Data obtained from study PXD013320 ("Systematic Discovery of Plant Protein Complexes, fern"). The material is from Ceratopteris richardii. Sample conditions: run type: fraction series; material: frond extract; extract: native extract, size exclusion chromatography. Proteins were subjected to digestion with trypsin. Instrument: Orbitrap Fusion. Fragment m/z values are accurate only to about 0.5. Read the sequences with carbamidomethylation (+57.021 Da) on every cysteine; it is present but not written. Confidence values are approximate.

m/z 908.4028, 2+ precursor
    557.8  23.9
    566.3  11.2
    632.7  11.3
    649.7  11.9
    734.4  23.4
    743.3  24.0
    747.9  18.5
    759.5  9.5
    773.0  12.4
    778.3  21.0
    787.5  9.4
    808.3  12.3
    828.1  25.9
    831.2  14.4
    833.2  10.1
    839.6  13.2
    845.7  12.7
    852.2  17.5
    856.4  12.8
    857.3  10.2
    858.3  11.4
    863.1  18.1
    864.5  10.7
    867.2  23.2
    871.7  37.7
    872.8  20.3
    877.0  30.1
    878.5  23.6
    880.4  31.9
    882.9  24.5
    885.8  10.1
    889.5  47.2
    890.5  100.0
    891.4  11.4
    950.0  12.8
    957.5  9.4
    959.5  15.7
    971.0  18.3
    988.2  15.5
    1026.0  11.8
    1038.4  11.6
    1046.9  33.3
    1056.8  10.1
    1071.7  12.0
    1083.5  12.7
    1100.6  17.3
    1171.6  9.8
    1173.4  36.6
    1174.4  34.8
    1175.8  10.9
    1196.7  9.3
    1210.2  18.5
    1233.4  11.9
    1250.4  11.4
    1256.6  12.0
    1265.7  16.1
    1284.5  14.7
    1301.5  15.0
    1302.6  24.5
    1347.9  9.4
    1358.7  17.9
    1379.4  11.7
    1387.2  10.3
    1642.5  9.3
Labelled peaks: 566.3 [y4], 1173.4 [y9], 1301.5 [y10 +Q], 959.5 [b9], 1250.4 [b11 +QY], 1284.5 [y10-17]
Possible sequences: {"SENALQANMQYEFDR": "99%"}
PTMs: none | Calculated monoisotopic mass: 1814.7894 Da | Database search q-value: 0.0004 | Precursor neutral mass: 1814.791 Da